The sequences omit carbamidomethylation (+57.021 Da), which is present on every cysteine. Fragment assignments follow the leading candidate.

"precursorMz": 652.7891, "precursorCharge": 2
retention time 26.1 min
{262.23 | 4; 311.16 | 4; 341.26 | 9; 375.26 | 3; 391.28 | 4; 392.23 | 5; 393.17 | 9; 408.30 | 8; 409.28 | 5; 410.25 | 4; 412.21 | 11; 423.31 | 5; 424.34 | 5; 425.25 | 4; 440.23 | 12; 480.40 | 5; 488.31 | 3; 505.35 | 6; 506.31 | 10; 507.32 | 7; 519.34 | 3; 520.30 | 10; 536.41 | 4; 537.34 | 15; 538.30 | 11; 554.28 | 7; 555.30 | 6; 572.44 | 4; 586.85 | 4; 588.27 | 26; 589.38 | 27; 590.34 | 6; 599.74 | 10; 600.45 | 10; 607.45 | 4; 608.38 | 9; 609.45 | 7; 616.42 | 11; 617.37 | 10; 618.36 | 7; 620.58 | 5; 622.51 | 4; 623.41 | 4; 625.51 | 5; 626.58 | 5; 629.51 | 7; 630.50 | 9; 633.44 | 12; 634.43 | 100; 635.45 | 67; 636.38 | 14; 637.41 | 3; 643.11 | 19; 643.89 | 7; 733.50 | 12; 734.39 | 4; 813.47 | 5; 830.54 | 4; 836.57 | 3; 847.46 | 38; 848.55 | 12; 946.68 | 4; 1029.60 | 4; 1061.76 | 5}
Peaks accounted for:
mz,ion
634.43,y5
847.46,y7
588.27,y10++
733.50,y6
440.23,b4-H2O
848.55,y7 isotope
616.42,y5-H2O
520.30,y4
341.26,b3-H2O
554.28,b5-H2O
424.34,y7++
572.44,b5
391.28,y3
946.68,y8
1029.60,b9
734.39,y6 isotope
830.54,y7-NH3
Best match: ENDVNVNEDTR
Match confidence: high
Modified residues: none
Formula: C50H81N17O24
Theoretical neutral mass: 1303.5640 Da
Explained intensity: 40%
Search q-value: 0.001
Order not shown by the fragments: N2-D3, T10-R11

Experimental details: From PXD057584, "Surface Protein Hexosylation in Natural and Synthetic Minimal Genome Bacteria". Species listed for the study: Mycoplasmoides genitalium G37 and Mycoplasma mycoides subsp. capri str. GM12. The study tests whether the surface protein hexosylation system, which uses hexoses cleaved from exogenous oligosaccharides, is conserved in minimal-genome mycoplasmas, including the synthetic minimal bacterium JCVI-Syn3A. Membrane-enriched proteins were digested and analysed by LC-MS/MS to find hexosylated peptides and sites. Sample conditions: strain: JCVI-Syn3A; material: membrane-enriched cell fraction; genotype: synthetic minimal genome; medium: SP4 medium with 3 mg/mL maltose; time: stationary phase; extract: trypsin/Lys-C digest, C18 cleanup. Digestion: trypsin. Spectra were acquired on LTQ Orbitrap Velos Pro. Fragment m/z values are accurate only to about 0.5.